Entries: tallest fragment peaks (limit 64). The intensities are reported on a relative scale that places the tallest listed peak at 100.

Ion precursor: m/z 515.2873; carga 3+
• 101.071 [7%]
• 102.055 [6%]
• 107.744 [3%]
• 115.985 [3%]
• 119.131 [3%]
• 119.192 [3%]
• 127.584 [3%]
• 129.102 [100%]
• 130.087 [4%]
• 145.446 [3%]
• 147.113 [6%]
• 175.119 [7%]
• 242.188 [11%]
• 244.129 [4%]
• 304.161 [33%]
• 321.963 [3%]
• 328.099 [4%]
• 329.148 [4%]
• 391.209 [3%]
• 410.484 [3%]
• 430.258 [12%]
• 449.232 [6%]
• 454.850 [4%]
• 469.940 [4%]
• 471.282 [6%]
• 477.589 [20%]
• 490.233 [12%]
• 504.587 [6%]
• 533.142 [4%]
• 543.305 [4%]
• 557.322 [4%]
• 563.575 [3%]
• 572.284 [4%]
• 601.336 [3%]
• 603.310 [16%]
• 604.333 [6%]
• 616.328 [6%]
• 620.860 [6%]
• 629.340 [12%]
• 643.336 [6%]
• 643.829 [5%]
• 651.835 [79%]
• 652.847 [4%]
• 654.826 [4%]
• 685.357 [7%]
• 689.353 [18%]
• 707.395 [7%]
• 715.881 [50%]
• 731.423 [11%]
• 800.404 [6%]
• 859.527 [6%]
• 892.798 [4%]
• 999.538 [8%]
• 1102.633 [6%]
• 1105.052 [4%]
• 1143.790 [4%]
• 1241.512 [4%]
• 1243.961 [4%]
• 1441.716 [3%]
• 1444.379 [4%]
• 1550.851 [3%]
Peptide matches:
- IKAEQDKKIADER 99%
Theoretical neutral mass: 1542.8366 Da
Share of listed intensity explained: 47%
Cleavages seen: 9 of 12
Protein: Caldesmon (CALD1, Q05682)
Position in protein: 280-292
Order taken from the database: E4-D6, A10-D11
Labelled peaks:
m/z 101.071: immonium Q
m/z 102.055: immonium E
m/z 175.119: y1
m/z 242.188: b2
m/z 244.129: int. DK
m/z 304.161: y2
m/z 329.148: int. AEQ
m/z 430.258: y7 2+
m/z 471.282: b8 2+
m/z 490.233: y4
m/z 603.310: y5
m/z 616.328: y10 2+
m/z 620.860: b11 2+
m/z 643.336: y11-NH3 2+
m/z 651.835: y11 2+
m/z 685.357: b6
m/z 715.881: y12 2+
m/z 731.423: y6

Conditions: Taxonomy: Homo sapiens. Digestion of the proteins employed trypsin. Method used for fragmentation: HCD.